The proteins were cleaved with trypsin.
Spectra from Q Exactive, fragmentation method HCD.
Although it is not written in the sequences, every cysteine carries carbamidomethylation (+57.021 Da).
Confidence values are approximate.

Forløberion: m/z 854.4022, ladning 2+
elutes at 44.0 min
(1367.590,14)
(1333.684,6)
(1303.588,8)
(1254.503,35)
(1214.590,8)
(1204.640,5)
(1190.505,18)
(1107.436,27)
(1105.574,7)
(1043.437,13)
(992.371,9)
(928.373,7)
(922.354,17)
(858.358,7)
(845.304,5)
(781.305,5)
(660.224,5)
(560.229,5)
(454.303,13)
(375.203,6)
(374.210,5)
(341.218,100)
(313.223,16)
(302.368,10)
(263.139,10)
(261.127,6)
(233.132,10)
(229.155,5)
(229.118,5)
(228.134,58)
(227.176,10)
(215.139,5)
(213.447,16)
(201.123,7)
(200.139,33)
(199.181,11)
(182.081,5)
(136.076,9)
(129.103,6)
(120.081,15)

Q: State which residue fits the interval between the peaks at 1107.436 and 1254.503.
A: The interval measures 147.067 and matches phenylalanine (F), residue mass 147.068.

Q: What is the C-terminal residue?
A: Phenylalanine, i.e. F.

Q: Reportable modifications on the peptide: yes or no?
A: Yes. What should be reported: oxidation on M10.

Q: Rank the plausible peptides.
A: NLLIFGQGSM[Oxidation]ACHPF [firm]

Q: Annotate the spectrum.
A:
  120.08 imm(F)
  199.18 internal LL-28
  200.14 a(2)
  227.18 internal LL
  228.13 b(2)
  263.14 y(2)
  313.22 a(3)
  341.22 b(3)
  454.30 b(4)
  560.23 y(4)
  858.36 y(8)-64
  922.35 y(8)
  1043.44 y(10)-64
  1107.44 y(10)
  1190.51 y(11)-64
  1254.50 y(11)
  1303.59 y(12)-64
  1367.59 y(12)

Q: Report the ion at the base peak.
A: Peak m/z 341.218 -> b(3): the first 3 residues (NLL), charge 1+.